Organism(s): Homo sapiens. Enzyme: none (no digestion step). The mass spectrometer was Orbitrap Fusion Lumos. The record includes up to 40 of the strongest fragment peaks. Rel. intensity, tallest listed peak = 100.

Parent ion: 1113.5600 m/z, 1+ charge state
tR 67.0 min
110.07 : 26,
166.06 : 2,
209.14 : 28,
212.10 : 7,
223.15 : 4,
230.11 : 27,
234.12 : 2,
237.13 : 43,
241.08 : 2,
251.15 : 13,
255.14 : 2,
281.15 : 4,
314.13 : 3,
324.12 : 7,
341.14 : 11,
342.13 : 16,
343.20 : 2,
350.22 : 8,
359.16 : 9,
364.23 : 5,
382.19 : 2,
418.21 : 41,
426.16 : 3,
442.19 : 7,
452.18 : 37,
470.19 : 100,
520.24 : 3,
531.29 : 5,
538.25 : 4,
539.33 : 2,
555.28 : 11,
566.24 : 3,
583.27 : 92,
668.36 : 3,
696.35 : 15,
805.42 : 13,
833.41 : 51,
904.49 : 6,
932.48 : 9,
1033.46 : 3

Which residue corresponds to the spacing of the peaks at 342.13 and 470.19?
Between the peaks lies a gap of 128.06, matching glutamine (Q), for which the residue mass is 128.06.

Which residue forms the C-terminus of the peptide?
It is tyrosine (Y).

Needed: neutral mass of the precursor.
First m/z − 1.00728, then × 1: 1112.553 Da.

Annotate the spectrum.
- 110.07: imm. H
- 209.14: int(HV-CO)
- 212.10: int(TQ-H2O)
- 223.15: int(IH-CO)
- 230.11: int(TQ)
- 237.13: int(HV)
- 241.08: b2
- 251.15: int(IH)
- 281.15: y2
- 314.13: a3
- 341.14: int(ETQ-H2O)
- 342.13: b3
- 343.20: int(TQL)
- 350.22: int(IHV)
- 359.16: int(ETQ)
- 364.23: int(LIH)
- 418.21: y3
- 442.19: a4
- 452.18: b4-H2O
- 470.19: b4
- 531.29: y4
- 555.28: a5
- 566.24: b5-NH3
- 583.27: b5
- 668.36: a6
- 696.35: b6
- 805.42: a7
- 833.41: b7
- 904.49: a8
- 932.48: b8

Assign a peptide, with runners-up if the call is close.
1. [-17.0265]-QETQLIHVY: firm, 99%

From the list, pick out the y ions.
y2, y3 and y4.

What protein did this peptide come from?
Sorting nexin-8 (SNX8, Q9Y5X2), residues 399 to 407.

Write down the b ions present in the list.
b2, b3, b4, b5, b6, b7 and b8.

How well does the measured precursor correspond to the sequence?
The expected m/z is 1113.5575, making the error +2.2 ppm.